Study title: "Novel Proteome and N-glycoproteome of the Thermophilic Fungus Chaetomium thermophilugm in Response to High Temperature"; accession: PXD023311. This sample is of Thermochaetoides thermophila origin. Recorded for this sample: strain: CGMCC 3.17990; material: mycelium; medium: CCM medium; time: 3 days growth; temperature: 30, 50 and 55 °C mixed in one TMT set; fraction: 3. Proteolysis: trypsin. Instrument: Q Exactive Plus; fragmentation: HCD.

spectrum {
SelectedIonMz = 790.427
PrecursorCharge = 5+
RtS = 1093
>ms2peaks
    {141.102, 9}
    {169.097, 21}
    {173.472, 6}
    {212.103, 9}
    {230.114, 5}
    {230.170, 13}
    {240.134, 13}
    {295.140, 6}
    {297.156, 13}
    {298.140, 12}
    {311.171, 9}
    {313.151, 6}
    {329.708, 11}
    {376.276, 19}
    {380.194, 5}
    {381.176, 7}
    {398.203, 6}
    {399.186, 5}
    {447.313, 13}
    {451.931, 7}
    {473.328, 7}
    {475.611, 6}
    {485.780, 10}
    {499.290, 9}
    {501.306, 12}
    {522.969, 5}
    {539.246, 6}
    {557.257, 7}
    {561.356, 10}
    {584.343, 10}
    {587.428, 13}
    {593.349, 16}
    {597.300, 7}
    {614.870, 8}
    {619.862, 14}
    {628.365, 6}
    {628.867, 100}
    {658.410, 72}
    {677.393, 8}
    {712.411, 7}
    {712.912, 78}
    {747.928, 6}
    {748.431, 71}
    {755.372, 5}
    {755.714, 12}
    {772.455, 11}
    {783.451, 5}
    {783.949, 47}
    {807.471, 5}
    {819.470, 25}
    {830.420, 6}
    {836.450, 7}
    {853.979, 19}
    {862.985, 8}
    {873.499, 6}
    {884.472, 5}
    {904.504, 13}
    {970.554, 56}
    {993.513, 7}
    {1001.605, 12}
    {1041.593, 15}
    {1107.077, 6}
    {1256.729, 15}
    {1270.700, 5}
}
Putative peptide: (tmt)-K(tmt)PSTEPSAPAAAASTPAETASPAQTQAPTNPNAK(tmt) (high, 99%)
Modified residues: a TMT 6/10/11-plex tag on the N-terminus, a TMT 6/10/11-plex tag on K1 and a TMT 6/10/11-plex tag on K34
Molecular formula: C161[13C]12H282N43[15N]3O58
Calculated mass: 3947.0845 Da
Share of listed intensity explained: 85%
Backbone bonds with an ion: 19 of 33
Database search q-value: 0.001
Species: Chaetomium thermophilum
Order not fixed by the main ion series: P2-E5, P6-S7, T15-Q24, T25-Q26
Assignments: int(AP-28) at 141.102, int(AP) at 169.097, int(NP) at 212.103, int(QT) at 230.114, cleaved tag at 230.170, int(APA) at 240.134, int(PTN-18) at 295.140, int(PAQ) at 297.156, int(PAE) at 298.140, int(APAA) at 311.171, int(PTN) at 313.151, y4^2 at 329.708, y1 at 376.276, int(PAQT) at 398.203, int(TPAE) at 399.186, y2 at 447.313, y7^2 at 485.780, b5^2 at 501.306, int(PAETAS) at 557.257, y3 at 561.356, b7-18^2 at 584.343, b1 at 587.428, b7^2 at 593.349, int(PAQTQA) at 597.300, b8-18^2 at 619.862, b8^2 at 628.867, y4 at 658.410, b9^2 at 677.393, b10^2 at 712.912, b11^2 at 748.431, y5 at 772.455, b12^2 at 783.949, b13^2 at 819.470, b14-18^2 at 853.979, b14^2 at 862.985, y6 at 873.499, b15-18^2 at 904.504, y7 at 970.554, b5 at 1001.605, y8 at 1041.593, b8 at 1256.729, y10 at 1270.700